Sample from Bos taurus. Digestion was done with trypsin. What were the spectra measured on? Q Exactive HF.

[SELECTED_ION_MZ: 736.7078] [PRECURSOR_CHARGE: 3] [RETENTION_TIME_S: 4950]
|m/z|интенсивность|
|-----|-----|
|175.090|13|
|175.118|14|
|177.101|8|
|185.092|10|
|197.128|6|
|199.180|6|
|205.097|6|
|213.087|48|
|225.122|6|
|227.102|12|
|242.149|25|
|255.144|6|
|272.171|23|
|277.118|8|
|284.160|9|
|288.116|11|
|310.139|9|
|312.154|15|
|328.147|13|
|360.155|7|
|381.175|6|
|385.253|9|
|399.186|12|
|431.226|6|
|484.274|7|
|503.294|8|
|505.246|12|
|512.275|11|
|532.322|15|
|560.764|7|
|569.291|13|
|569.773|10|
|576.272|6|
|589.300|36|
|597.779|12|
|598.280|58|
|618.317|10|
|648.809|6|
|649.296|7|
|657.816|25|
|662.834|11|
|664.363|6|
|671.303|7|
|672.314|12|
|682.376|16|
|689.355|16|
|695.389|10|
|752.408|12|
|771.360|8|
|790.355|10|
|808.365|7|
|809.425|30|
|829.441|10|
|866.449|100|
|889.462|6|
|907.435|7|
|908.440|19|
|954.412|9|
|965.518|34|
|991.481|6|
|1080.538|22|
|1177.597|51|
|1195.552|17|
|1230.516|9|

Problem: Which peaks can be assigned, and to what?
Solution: y1+ +R at 175.12, y2+ +P at 272.17, y3+ +L at 385.25, y4+ +F at 532.32, y5+ +Y at 695.39, y6+ +G at 752.41, y7+ +G at 809.43, y8+ +G at 866.45, y9+ +V at 965.52, y10+ +D at 1080.54, y11+ +P at 1177.60, y11++ at 589.30, y12++ +F at 662.83, b8+ at 771.36, y2-NH3+ at 255.14, a2+ at 175.09, internal-PD-CO at 185.09, internal-PD at 213.09, internal-PE at 227.10, internal-AIG at 242.15, internal-PET-H2O at 310.14, internal-PDV at 312.15, internal-PET at 328.15, internal-FPD at 360.16, internal-PETA at 399.19, internal-PETAIG at 569.29

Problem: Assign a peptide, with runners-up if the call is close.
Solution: AMPETAIGLFPDVGGGYFLPR 99%